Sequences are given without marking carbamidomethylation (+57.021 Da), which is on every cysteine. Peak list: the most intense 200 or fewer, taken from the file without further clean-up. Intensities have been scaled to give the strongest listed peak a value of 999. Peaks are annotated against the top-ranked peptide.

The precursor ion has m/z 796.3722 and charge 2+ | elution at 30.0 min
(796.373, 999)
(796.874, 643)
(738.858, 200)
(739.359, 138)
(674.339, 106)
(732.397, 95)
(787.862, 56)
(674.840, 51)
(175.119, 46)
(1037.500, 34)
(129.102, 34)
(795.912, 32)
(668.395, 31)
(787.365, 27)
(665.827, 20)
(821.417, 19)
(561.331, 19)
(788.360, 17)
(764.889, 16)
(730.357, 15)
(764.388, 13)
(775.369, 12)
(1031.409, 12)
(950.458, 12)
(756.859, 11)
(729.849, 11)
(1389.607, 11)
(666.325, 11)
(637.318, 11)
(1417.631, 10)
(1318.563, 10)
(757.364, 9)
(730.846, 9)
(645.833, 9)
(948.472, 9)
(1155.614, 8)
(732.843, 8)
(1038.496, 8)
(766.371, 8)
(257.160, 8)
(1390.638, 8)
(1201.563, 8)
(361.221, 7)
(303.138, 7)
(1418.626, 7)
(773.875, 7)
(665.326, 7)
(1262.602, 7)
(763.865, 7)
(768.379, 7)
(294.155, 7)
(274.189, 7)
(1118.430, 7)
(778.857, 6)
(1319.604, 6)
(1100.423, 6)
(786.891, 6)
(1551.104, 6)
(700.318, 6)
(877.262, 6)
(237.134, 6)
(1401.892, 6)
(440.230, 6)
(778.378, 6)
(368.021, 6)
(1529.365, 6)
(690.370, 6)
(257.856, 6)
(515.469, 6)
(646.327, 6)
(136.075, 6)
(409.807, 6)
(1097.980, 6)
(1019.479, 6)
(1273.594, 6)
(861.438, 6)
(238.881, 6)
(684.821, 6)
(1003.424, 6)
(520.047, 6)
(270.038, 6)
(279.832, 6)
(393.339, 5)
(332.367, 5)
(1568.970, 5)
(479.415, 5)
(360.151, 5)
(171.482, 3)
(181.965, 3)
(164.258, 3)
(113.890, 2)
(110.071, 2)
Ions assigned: 175.12 -> y1, 257.16 -> y2-17, 274.19 -> y2, 361.22 -> y3, 561.33 -> y5, 637.32 -> y11-17^2, 645.83 -> y11^2, 665.33 -> y12-18^2, 665.83 -> y12-17^2, 666.33 -> y12-17^2 13C, 674.34 -> y12^2, 674.84 -> y12^2 13C, 690.37 -> y6, 700.32 -> b13-18^2, 729.85 -> y13-18^2, 730.36 -> y13-17^2, 738.86 -> y13^2, 739.36 -> y13^2 13C, 787.37 -> precursor-18^2, 787.86 -> precursor-17^2, 788.36 -> precursor-17^2 13C, 796.37 -> precursor^2, 796.87 -> precursor^2 13C, 821.42 -> y7, 950.46 -> y8, 1019.48 -> y9-18, 1031.41 -> b9, 1037.50 -> y9, 1038.50 -> y9 13C, 1100.42 -> b10-18, 1118.43 -> b10, 1318.56 -> b12, 1417.63 -> b13, 1418.63 -> b13 13C
Leading candidate: DEGPRSEMESLSVR
Estimated probability: 0.99
Order not shown by the fragments: P4-R5

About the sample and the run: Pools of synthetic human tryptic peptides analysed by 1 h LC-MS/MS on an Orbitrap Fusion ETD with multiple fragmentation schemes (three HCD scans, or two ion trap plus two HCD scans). Recorded for this sample: run type: standard. Fragmentation was done with HCD. Material: synthetic peptides.